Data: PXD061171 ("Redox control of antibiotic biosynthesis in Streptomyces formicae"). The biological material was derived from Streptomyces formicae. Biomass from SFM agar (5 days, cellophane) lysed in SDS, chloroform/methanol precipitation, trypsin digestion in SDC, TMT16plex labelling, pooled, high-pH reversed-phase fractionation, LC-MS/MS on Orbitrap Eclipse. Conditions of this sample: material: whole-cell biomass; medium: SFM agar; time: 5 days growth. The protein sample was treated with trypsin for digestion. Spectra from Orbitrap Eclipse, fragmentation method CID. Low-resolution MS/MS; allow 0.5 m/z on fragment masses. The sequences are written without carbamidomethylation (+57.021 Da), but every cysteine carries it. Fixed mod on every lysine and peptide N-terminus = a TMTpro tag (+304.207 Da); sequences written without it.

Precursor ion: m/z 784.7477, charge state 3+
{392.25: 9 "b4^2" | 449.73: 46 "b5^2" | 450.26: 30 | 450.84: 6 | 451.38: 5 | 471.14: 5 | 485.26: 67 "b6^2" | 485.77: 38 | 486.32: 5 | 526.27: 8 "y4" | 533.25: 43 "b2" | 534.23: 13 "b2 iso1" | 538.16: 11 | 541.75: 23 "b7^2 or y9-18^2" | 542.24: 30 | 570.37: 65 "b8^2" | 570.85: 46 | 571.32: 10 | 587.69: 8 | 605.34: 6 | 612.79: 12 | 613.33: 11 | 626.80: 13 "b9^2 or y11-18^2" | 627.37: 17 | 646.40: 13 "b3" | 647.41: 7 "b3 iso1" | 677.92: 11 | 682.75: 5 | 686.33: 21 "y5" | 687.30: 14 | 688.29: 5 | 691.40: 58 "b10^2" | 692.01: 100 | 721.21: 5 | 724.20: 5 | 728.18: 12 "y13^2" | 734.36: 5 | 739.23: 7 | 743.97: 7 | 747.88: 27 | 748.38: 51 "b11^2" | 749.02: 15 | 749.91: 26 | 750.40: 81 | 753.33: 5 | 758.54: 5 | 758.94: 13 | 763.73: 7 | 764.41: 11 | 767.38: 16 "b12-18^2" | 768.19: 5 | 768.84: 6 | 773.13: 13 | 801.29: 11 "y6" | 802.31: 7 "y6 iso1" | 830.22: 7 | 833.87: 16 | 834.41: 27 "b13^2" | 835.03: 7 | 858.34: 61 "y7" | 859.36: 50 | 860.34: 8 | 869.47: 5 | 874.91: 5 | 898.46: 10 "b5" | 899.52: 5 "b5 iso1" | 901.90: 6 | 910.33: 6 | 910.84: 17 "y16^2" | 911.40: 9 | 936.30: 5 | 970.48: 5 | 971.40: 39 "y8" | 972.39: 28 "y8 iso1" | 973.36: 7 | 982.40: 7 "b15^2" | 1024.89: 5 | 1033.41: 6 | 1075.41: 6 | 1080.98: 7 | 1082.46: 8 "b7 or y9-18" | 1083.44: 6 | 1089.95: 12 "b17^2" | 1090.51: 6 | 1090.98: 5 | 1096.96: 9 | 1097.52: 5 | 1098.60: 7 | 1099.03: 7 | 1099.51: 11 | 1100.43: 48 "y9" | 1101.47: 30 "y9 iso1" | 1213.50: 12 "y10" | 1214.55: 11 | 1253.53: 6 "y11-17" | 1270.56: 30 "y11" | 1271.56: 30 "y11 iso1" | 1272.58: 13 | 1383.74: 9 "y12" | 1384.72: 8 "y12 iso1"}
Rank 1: LDLHDALGLELGDCHTIR
Match probability: 0.99
Elemental formula: C95[13C]7H167N27[15N]2O32S
Precursor error: -0.7 ppm
Explained intensity: 50%
From protein: carbonic anhydrase (KY5_2073, A0A291Q5S9)
Protein's organism: Streptomyces formicae
Observed mass: 2351.221 Da